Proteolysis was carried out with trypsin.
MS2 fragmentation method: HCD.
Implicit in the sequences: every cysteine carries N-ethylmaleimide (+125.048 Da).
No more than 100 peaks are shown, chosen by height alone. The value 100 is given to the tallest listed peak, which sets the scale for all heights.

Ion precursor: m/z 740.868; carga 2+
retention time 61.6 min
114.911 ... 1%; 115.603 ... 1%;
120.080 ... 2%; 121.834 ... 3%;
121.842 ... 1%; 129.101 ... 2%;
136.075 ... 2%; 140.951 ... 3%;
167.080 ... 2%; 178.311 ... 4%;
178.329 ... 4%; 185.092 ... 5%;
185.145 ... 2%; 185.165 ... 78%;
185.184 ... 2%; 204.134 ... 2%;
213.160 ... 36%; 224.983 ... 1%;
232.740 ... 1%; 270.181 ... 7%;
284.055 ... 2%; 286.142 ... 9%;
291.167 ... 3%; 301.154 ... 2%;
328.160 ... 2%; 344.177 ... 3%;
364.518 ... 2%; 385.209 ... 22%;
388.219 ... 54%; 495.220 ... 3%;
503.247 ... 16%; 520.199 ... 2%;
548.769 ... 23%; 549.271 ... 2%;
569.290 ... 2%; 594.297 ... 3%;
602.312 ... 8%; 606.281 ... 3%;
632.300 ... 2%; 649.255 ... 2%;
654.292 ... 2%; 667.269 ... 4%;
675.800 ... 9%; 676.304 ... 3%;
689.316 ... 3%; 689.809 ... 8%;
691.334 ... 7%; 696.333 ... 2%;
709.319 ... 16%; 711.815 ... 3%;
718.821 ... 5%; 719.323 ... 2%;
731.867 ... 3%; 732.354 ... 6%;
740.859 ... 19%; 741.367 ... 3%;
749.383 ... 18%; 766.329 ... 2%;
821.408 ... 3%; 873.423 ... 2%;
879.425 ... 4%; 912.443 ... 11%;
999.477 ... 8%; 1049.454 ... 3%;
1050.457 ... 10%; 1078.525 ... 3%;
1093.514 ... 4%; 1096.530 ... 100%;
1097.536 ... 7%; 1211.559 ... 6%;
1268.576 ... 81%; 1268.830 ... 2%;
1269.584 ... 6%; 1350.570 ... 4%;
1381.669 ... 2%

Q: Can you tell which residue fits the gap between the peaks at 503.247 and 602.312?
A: Gap 99.065: valine (V), residue mass 99.068.

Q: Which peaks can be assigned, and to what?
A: {"1096.530": "y10+", "1268.576": "y12+", "185.165": "a2+", "388.219": "y4+", "213.160": "b2+", "548.769": "y10++", "385.209": "b4+", "749.383": "y7+", "709.319": "internal PSYFVD", "503.247": "y5+", "912.443": "y8+", "286.142": "internal IGD", "999.477": "y9+", "602.312": "y6+", "691.334": "y13++", "270.181": "b3+", "1097.536": "y10+ isotope", "1211.559": "y11+", "1269.584": "y12+ isotope", "732.354": "b7+", "185.092": "internal PS", "879.425": "b8+", "1093.514": "b10+", "606.281": "y11++", "1078.525": "y10-H2O+", "495.220": "internal PSYF", "291.167": "y3+", "731.867": "parent-H2O++", "129.101": "y1-H2O+", "549.271": "y10++ isotope", "1381.669": "y13+", "569.290": "b6+", "136.075": "Y immonium", "120.080": "F immonium", "167.080": "internal PS-H2O", "204.134": "y2+"}

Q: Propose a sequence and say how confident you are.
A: VIGDPSYFVDPSGK
How sure: 99%

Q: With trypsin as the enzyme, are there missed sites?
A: None.

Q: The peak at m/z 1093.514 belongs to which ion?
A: mz=1093.514; ion=b10+; description=the first 10 residues (VIGDPSYFVD), charge 1+